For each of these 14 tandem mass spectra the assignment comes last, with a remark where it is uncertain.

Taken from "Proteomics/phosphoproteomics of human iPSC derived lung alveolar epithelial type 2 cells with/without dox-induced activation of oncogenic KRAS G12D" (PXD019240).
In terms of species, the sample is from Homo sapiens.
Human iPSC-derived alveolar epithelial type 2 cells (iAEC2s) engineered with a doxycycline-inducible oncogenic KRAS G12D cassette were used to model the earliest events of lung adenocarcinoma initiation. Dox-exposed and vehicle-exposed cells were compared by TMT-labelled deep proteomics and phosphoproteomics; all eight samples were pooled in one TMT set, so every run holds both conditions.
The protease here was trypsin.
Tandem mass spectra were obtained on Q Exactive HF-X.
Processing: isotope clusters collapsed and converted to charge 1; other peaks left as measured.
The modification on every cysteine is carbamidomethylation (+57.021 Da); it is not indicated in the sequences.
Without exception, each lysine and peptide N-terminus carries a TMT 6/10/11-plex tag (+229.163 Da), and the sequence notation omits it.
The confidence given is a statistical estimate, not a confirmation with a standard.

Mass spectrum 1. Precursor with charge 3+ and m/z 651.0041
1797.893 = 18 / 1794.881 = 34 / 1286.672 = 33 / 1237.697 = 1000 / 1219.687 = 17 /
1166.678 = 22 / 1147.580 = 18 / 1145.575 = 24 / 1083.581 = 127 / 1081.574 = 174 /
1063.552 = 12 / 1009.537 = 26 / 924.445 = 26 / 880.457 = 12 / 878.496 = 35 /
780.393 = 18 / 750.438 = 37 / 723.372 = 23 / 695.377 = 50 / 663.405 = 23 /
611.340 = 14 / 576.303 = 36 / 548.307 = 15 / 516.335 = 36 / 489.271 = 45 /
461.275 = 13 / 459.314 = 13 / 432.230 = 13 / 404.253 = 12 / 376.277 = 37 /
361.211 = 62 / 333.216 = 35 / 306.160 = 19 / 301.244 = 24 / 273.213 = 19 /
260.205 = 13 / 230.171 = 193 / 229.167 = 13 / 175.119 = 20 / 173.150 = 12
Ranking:
- SDSKFAYTGTEMR [90%]
Molecular formula: C79[13C]8H137N19[15N]2O27S
Calculated monoisotopic mass: 1949.9923 Da
Error: -0.9 ppm
Bonds covered: 3 of 12
Species: Homo sapiens
Peak assignments: cleaved tag (230.171) | y1 (175.119) | y2 (306.160) | b2 (432.230)

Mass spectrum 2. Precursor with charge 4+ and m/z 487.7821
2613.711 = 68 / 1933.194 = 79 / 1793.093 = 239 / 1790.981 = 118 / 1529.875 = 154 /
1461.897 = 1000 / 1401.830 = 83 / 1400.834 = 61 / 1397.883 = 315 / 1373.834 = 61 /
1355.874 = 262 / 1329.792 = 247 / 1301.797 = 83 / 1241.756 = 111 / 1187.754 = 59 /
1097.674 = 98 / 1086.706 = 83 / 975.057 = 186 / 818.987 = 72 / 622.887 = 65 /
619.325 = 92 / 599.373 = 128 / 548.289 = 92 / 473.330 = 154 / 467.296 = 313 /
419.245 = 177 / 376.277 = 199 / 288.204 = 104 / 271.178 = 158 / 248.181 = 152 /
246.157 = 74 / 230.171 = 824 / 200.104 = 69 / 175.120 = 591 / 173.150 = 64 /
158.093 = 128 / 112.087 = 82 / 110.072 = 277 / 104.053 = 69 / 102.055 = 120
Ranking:
- KLREETNAEMLR [90%]
Molecular formula: C77[13C]8H148N22[15N]2O25S
Calculated monoisotopic mass: 1947.0977 Da
Error: +0.8 ppm
Bonds covered: 5 of 11
Species: Homo sapiens
Peak assignments: cleaved tag (230.171) | y1 (175.120) | b7 (1329.792) | y3 (419.245) | y2-NH3 (271.178) | b9 (1529.875) | b6-H2O^2 (599.373) | y1-NH3 (158.093) | immonium E (102.055) | y2 (288.204) | b5-NH3 (1097.674) | y5 (619.325) | y4 (548.289) | a7 (1301.797) | b8 isotope (1401.830) | immonium R-NH3 (112.087) | immonium M (104.053) | b8 (1400.834)

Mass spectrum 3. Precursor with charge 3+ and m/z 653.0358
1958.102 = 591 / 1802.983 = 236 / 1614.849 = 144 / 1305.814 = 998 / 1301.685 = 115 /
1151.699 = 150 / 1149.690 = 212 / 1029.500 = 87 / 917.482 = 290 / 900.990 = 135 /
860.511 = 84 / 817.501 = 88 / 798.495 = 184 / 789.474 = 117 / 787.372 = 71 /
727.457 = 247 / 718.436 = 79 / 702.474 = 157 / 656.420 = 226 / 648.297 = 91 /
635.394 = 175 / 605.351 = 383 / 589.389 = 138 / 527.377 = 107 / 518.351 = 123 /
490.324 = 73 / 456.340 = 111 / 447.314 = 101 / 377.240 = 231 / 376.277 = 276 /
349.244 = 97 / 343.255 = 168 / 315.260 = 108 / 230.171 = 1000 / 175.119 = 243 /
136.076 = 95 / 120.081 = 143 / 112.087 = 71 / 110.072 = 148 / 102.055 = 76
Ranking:
- LLAEAALELREENTR [99%]
Molecular formula: C81[13C]4H146N23[15N]O28
Calculated monoisotopic mass: 1956.0843 Da
Error: +0.7 ppm
Bonds covered: 9 of 14
Species: Homo sapiens
Peak assignments: cleaved tag (230.171) | y7 (917.482) | b5 (727.457) | y1 (175.119) | b4 (656.420) | b6 (798.495) | b1 (343.255) | y14 (1614.849) | y11 (1301.685) | b2 (456.340) | a1 (315.260) | b3 (527.377) | y5 (648.297) | y8-NH3 (1029.500) | immonium E (102.055) | y6-NH3 (787.372) | immonium R-NH3 (112.087)

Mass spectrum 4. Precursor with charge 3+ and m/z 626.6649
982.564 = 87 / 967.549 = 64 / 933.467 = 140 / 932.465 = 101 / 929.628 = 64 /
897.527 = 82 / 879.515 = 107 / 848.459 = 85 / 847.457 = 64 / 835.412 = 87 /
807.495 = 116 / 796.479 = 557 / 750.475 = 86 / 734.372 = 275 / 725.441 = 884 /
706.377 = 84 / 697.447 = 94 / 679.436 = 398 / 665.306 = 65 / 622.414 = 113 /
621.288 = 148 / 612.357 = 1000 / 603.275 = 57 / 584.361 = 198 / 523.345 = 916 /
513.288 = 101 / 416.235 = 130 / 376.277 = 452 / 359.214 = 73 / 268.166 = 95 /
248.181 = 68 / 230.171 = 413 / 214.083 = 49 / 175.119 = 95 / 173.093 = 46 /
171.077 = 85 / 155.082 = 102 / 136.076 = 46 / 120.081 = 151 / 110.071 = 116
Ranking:
- GCSSLLVPGLTCTQR [90%]
Molecular formula: C75[13C]4H137N22[15N]O25S2
Calculated monoisotopic mass: 1876.9702 Da
Error: +1.4 ppm
Bonds covered: 7 of 14
Species: Homo sapiens
Peak assignments: cleaved tag (230.171) | b5 (734.372) | b4 (621.288) | y8 (932.465) | y1 (175.119) | y7 (835.412) | a5 (706.377) | y5 (665.306) | b6 (847.457) | b4-H2O (603.275)

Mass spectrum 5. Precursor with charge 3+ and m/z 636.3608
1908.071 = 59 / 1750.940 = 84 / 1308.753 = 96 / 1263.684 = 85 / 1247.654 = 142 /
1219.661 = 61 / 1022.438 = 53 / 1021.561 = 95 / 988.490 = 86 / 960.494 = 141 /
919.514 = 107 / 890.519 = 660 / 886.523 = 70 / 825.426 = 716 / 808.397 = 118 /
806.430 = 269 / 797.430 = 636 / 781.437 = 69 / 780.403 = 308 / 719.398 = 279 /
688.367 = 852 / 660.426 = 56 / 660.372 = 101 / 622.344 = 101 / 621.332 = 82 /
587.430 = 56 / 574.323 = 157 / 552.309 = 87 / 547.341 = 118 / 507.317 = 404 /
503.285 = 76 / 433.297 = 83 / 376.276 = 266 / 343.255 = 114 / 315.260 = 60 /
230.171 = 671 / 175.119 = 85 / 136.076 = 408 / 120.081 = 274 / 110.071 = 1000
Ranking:
- KMGDMPEINGK [99%]
Molecular formula: C74[13C]12H146N17[15N]3O23S2
Calculated monoisotopic mass: 1906.0625 Da
Error: -1.0 ppm
Bonds covered: 7 of 10
Species: Homo sapiens
Peak assignments: cleaved tag (230.171) | b4 (890.519) | y1 (376.276) | b7 (1247.654) | y3 (547.341) | b5 (1021.561) | y2 (433.297) | y6 (886.523) | a7 (1219.661) | y4 (660.426) | b1 (587.430)

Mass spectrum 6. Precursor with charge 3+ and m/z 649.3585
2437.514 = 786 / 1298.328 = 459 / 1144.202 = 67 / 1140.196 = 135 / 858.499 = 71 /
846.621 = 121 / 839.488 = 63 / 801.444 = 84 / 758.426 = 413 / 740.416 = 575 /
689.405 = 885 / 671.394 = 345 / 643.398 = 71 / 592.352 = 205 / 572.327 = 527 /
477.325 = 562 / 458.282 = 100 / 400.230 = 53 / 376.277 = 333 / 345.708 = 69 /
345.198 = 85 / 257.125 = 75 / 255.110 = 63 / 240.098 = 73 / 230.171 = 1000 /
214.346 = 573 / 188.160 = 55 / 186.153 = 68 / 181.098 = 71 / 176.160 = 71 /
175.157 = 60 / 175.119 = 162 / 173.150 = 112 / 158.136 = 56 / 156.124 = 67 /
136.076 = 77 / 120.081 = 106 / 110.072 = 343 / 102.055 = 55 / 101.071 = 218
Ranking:
- DINVSVGSQQPDTK [99%]
Molecular formula: C77[13C]8H142N20[15N]2O29
Calculated monoisotopic mass: 1945.0522 Da
Error: +0.7 ppm
Bonds covered: 9 of 13
Species: Homo sapiens
Peak assignments: cleaved tag (230.171) | y4 (689.405) | b5-H2O (740.416) | y2 (477.325) | b3 (572.327) | b5 (758.426) | b4 (671.394) | y1 (376.277) | immonium Q (101.071) | y3 (592.352) | b2 (458.282) | b1 (345.198) | y13^2 (801.444) | int. QQ (257.125) | a4 (643.398) | b6-H2O (839.488) | y5-H2O^2 (400.230)

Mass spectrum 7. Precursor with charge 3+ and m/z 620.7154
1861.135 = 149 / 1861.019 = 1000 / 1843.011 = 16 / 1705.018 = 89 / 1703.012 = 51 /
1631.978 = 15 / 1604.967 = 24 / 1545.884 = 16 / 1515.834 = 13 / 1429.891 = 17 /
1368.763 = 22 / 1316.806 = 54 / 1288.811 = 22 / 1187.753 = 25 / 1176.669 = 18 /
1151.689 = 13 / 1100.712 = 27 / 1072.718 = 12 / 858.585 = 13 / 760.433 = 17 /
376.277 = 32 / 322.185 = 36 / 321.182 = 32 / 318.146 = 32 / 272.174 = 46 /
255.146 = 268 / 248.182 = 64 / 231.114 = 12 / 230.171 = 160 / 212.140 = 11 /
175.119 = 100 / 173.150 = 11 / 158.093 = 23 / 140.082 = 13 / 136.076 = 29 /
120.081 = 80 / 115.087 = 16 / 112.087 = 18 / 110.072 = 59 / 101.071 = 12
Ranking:
- GLKTLESQLASVR [90%]
Molecular formula: C76[13C]8H148N20[15N]2O24
Calculated monoisotopic mass: 1859.1246 Da
Error: -0.1 ppm
Bonds covered: 4 of 12
Species: Homo sapiens
Peak assignments: cleaved tag (230.171) | y1 (175.119) | b6 (1100.712) | b7 (1187.753) | y1-NH3 (158.093) | immonium R-NH3 (112.087) | y7 (760.433) | b4 (858.585) | a6 (1072.718) | immonium Q (101.071)

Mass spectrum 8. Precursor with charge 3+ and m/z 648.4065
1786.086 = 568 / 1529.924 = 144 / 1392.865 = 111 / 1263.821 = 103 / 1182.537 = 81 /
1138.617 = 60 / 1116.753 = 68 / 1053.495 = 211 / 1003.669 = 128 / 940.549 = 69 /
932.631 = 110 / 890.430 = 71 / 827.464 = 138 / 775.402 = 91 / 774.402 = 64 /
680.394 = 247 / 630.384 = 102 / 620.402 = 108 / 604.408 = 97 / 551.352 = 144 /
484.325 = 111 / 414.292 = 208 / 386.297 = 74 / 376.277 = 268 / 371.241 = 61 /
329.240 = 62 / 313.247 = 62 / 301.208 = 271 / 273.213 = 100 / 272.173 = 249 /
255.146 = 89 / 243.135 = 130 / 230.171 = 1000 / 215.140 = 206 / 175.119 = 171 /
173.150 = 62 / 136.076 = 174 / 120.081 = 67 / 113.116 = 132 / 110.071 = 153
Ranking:
- AIHEFLAAQKK [99%]
Molecular formula: C82[13C]12H154N19[15N]3O21
Calculated monoisotopic mass: 1942.1973 Da
Error: +0.2 ppm
Bonds covered: 8 of 10
Species: Homo sapiens
Peak assignments: cleaved tag (230.171) | b1 (301.208) | y1 (376.277) | b4 (680.394) | b2 (414.292) | immonium H (110.071) | y9 (1529.924) | b3 (551.352) | b5 (827.464) | y5 (1003.669) | y8 (1392.865) | y4 (932.631) | y7 (1263.821) | a1 (273.213) | a2 (386.297) | b6 (940.549) | y6 (1116.753) | immonium F (120.081)

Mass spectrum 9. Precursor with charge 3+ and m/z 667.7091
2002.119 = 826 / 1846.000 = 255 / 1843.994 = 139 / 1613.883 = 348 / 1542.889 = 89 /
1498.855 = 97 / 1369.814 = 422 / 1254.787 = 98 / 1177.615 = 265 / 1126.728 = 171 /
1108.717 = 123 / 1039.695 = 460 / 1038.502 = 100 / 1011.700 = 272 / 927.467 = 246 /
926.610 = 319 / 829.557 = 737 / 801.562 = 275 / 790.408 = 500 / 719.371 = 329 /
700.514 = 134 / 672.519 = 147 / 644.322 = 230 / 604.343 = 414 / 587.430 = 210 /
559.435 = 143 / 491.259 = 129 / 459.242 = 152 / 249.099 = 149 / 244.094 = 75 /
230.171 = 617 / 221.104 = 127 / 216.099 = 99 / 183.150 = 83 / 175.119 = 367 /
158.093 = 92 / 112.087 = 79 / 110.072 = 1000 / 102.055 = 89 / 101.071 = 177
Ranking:
- GGDGQINEQVEKLR [60%]
Peak assignments: cleaved tag (230.171) | y1 (175.119) | b5 (644.322) | immonium Q (101.071) | b3 (459.242) | y1-NH3 (158.093) | immonium E (102.055) | y11 (1542.889) | immonium R-NH3 (112.087)

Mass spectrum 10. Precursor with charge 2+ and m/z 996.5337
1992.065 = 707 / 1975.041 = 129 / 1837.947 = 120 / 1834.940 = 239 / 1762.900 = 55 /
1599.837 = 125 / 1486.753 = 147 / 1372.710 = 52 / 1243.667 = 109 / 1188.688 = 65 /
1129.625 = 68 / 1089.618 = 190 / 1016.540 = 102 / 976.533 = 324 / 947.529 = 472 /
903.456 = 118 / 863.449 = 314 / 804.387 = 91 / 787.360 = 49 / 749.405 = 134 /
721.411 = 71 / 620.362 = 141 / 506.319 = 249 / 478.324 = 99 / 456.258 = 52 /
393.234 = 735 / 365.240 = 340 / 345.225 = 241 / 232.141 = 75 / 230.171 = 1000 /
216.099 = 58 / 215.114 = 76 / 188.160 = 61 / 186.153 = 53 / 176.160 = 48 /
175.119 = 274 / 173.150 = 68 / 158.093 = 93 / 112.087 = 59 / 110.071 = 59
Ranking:
- YINENLIVNTDELGR [99%]
Molecular formula: C84[13C]4H143N22[15N]O29
Calculated monoisotopic mass: 1991.0527 Da
Error: +0.1 ppm
Bonds covered: 11 of 14
Species: Homo sapiens
Peak assignments: cleaved tag (230.171) | b1 (393.234) | precursor (1992.065) | a1 (365.240) | b6 (976.533) | b5 (863.449) | y1 (175.119) | b2 (506.319) | y3 (345.225) | b7 (1089.618) | y13 (1486.753) | b3 (620.362) | b4 (749.405) | y14 (1599.837) | y8 (903.456) | y11 (1243.667) | y9 (1016.540) | a2 (478.324) | y1-NH3 (158.093) | y7 (804.387) | y2-NH3 (215.114) | y2 (232.141) | a4 (721.411) | y10 (1129.625) | b8 (1188.688) | immonium R-NH3 (112.087) | int. NT (216.099) | y4-H2O (456.258) | y12 (1372.710) | y7-NH3 (787.360)

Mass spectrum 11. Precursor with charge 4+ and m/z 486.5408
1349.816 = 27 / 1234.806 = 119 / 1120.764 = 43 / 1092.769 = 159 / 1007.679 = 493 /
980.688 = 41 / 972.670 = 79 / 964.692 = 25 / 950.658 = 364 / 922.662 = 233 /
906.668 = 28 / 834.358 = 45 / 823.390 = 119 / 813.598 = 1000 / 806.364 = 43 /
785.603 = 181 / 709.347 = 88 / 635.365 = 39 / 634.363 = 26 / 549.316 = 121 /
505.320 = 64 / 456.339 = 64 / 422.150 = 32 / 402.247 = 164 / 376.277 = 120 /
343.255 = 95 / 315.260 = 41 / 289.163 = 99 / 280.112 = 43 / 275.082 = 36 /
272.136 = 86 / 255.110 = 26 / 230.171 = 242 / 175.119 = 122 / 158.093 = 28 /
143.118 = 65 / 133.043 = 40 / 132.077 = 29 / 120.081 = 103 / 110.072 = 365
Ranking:
- ILKHGINCFINR [99%]
Molecular formula: C82[13C]8H149N23[15N]2O20S
Calculated monoisotopic mass: 1942.1341 Da
Error: +0.0 ppm
Bonds covered: 11 of 11
Species: Homo sapiens
Peak assignments: b3 (813.598) | b5 (1007.679) | immonium H (110.072) | b4 (950.658) | cleaved tag (230.171) | a4 (922.662) | a3 (785.603) | y3 (402.247) | a6 (1092.769) | y1 (175.119) | y4 (549.316) | y6 (823.390) | b7 (1234.806) | immonium F (120.081) | y2 (289.163) | b1 (343.255) | y5 (709.347) | y2-NH3 (272.136) | b2 (456.339) | y6-NH3 (806.364) | b6 (1120.764) | a1 (315.260) | immonium C(cam) (133.043) | int. NC (275.082) | int. NCF (422.150) | y1-NH3 (158.093)

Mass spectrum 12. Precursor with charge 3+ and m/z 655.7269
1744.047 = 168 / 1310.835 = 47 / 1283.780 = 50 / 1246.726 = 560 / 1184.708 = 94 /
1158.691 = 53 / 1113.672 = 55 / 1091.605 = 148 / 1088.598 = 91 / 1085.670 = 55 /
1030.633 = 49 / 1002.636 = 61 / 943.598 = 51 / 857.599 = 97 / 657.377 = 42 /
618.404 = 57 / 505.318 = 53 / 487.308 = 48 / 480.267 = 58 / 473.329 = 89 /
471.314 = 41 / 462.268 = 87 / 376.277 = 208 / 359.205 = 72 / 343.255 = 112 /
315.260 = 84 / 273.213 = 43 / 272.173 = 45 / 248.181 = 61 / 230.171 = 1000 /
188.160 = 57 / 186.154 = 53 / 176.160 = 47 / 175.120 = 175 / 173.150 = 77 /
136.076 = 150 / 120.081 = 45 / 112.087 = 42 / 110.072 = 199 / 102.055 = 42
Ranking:
- NLKESM(ox)AVLEK [90%]
Molecular formula: C78[13C]12H156N17[15N]3O25S
Calculated monoisotopic mass: 1964.1585 Da
Error: +0.2 ppm
Bonds covered: 5 of 10
Species: Homo sapiens
Peak assignments: cleaved tag (230.171) | y1 (376.277) | b7-CH4SO (1184.708) | a5 (1002.636) | y3 (618.404) | b6-CH4SO (1113.672) | y2 (505.318) | b4 (943.598) | b8-CH4SO (1283.780) | b5 (1030.633) | y2-H2O (487.308) | immonium E (102.055)

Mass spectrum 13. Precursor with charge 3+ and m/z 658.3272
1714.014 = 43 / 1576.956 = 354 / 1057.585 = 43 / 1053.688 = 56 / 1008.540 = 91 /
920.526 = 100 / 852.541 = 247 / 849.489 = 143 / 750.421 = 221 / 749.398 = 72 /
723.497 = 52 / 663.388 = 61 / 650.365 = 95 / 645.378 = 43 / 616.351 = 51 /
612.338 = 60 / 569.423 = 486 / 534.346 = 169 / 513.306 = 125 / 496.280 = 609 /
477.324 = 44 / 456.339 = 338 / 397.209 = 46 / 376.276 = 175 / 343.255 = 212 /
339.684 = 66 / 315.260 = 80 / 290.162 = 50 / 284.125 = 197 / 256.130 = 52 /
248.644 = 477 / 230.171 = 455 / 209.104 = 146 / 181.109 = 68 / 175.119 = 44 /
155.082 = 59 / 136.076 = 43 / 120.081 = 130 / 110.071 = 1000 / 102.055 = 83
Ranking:
- LGTDESCFNM(ox)ILATR [60%]
Peak assignments: cleaved tag (230.171) | b1 (343.255) | immonium F (120.081) | immonium E (102.055) | a1 (315.260) | b4 (616.351) | y1 (175.119)

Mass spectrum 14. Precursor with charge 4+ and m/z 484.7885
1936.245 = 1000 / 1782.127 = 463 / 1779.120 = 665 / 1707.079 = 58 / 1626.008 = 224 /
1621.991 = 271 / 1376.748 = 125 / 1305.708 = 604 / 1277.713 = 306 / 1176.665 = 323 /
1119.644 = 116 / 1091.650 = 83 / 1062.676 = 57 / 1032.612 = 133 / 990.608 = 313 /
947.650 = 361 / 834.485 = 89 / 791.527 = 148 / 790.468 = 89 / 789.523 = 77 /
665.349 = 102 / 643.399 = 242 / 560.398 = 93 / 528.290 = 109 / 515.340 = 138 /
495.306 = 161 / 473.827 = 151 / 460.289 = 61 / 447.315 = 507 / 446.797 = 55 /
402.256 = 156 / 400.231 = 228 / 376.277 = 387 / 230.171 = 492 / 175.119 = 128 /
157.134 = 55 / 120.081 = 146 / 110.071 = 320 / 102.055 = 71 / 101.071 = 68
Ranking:
- TKTENSGEALAK [99%]
Molecular formula: C75[13C]12H149N18[15N]3O27
Calculated monoisotopic mass: 1935.1245 Da
Error: +0.2 ppm
Bonds covered: 8 of 11
Species: Homo sapiens
Peak assignments: b8 (1305.708) | y2 (447.315) | cleaved tag (230.171) | y1 (376.277) | b7 (1176.665) | a8 (1277.713) | b5 (1032.612) | b9 (1376.748) | b6 (1119.644) | y3 (560.398) | a6 (1091.650) | b3 (789.523) | immonium E (102.055)